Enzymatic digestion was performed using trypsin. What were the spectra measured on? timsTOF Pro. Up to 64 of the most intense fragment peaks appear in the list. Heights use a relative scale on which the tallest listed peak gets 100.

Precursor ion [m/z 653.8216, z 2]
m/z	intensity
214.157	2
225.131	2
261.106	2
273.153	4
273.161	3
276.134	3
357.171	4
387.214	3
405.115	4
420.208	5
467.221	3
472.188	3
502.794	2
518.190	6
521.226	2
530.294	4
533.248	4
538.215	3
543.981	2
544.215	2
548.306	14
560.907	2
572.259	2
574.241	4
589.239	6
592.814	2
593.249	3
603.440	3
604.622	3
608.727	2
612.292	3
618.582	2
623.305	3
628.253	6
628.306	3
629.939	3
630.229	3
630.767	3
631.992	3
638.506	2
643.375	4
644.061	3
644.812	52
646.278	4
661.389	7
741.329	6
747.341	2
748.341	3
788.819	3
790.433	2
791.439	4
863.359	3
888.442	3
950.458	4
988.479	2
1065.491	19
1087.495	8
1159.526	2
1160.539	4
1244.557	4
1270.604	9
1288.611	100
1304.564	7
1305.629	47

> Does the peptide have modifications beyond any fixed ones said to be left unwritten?
Yes, the following: carbamidomethylation on C4.

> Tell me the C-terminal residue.
Lysine (K)

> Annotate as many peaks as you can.
214.157	a2+
420.208	y4+
467.221	y8-NH3++
518.190	internal-LDC[Carbamidomethyl]E
530.294	y5-H2O+
533.248	y9++
548.306	y5+
572.259	b10-NH3++
643.375	y6-H2O+
644.812	p-H2O++
661.389	y6+
741.329	b6-H2O+
790.433	y7+
950.458	y8+
988.479	b8+
1065.491	y9+
1160.539	b10+

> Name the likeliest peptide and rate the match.
* QLDC[Carbamidomethyl]EIKTDGK, confident

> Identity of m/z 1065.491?
Peak m/z 1065.491 -> y9+: the last 9 residues (DCEIKTDGK), charge 1+.

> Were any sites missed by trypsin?
After K7; 1 in total.

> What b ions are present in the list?
b8 and b10.

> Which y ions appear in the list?
y4, y5, y6, y7, y8 and y9.